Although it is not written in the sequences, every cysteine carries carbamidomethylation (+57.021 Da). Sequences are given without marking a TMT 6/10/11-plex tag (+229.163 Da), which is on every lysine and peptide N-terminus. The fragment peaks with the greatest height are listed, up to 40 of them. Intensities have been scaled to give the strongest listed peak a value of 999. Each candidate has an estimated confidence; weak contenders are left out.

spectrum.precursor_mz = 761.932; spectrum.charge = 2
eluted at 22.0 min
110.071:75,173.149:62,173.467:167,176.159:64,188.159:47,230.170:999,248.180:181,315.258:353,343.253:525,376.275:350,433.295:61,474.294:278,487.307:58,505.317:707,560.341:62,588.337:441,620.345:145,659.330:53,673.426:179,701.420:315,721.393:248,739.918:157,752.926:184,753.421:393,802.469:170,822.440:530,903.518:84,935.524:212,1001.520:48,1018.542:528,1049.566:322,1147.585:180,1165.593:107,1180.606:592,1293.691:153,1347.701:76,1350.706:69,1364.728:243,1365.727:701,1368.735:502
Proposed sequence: IMNITTDEK [99%]
Formula: C60[13C]8H117N13[15N]2O21S
Bonds covered: 8 of 8
Precursor neutral mass: 1521.849 Da
Residues whose order the peaks leave open: none
Interpreted peaks:
y1	376.275
y2	505.317
y3	620.345
y4	721.393
y5	822.440
y6	935.524
y7	1049.566
y8	1180.606
b1	343.253
b2	474.294
b3	588.337
b4	701.420
b5	802.469
b6	903.518
b7	1018.542
b8	1147.585
y2-H2O	487.307
b7-NH3	1001.520
a1	315.258
a3	560.341
a4	673.426
p-H2O^2+	752.926
p-NH3^2+	753.421
whole tag	230.170

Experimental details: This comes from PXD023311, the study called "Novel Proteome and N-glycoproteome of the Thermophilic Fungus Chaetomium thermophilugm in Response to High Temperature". The sample was obtained from Thermochaetoides thermophila. Recorded for this sample: strain: CGMCC 3.17990; material: mycelium; medium: CCM medium; time: 3 days growth; temperature: 30, 50 and 55 °C mixed in one TMT set; fraction: 18. Protein digestion was performed with trypsin. MS/MS on Q Exactive Plus, fragmentation by HCD.